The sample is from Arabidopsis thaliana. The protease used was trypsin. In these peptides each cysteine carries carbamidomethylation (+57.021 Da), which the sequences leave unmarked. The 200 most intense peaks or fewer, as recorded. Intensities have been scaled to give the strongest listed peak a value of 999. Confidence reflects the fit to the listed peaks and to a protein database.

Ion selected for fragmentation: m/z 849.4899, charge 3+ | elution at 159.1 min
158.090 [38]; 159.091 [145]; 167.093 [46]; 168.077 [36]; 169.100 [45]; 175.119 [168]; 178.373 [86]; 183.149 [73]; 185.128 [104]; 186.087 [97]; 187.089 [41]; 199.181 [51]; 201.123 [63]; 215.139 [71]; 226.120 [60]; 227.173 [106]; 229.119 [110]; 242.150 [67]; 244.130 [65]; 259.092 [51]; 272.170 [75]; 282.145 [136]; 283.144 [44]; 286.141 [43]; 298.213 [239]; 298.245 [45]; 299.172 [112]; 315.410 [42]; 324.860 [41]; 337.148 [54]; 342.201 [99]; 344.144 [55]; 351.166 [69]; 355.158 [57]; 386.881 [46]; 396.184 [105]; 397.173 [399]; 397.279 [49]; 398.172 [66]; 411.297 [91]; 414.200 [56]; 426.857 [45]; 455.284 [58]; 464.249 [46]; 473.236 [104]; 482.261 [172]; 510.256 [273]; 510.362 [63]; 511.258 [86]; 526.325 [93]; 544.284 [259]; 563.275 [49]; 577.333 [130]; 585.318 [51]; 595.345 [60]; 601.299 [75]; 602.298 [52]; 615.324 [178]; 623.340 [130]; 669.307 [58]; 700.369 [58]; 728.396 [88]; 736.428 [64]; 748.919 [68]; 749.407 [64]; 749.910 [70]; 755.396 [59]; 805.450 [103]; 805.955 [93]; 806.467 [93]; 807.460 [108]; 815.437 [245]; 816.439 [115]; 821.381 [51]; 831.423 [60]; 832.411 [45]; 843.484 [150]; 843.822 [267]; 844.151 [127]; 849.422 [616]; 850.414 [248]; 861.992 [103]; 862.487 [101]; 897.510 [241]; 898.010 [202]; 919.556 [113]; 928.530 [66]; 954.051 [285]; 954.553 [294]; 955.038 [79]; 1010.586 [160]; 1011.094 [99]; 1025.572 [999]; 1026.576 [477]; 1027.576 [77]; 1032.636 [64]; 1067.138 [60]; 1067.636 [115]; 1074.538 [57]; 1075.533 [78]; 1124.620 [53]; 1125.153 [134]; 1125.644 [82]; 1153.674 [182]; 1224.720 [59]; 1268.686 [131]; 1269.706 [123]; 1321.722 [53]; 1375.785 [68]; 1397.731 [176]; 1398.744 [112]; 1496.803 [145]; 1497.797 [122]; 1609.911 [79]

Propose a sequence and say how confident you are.
QGLDLLLAILVEDKPISLAPNSAR (99%)

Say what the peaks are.
158.090  a2
168.077  b2-H2O
175.119  y1
185.128  internal LA
186.087  b2
201.123  internal IS
229.119  internal LD
244.130  internal DK
282.145  b3-NH3
286.141  internal GLD
298.213  internal LLA
299.172  b3
342.201  internal LDL
344.144  internal VED
396.184  b4-H2O
397.173  b4-NH3
397.279  internal AILV
411.297  internal LLLA
414.200  b4
455.284  internal LDLL
510.256  b5-NH3
511.258  b5-NH3 isotope
544.284  y5
577.333  y11++
615.324  y6
623.340  b6-NH3
728.396  y7
736.428  b7-NH3
748.919  y14++
805.450  y15++
805.955  y15++ isotope
806.467  b8-H2O
807.460  b8-NH3
815.437  y8
816.439  y8 isotope
843.484  p-H2O+++
843.822  p-NH3+++
844.151  p-NH3+++ isotope
861.992  y16++
862.487  y16++ isotope
897.510  y17++
898.010  y17++ isotope
919.556  b9-H2O
928.530  y9
954.051  y18++
954.553  y18++ isotope
1010.586  y19++
1011.094  y19++ isotope
1025.572  y10
1026.576  y10 isotope
1027.576  y10 2nd isotope
1032.636  b10-H2O
1067.138  y20++
1067.636  y20++ isotope
1153.674  y11
1268.686  y12
1375.785  b13-H2O
1397.731  y13
1398.744  y13 isotope
1496.803  y14
1497.797  y14 isotope
1609.911  y15

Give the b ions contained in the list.
b2, b3 and b4.

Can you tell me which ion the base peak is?
Peak at m/z 1025.572, assigned y10: the last 10 residues (PISLAPNSAR), charge 1+.

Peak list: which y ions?
y1, y5, y6, y7, y8, y9, y10, y11, y12, y13, y14, y15, y16, y17, y18, y19 and y20.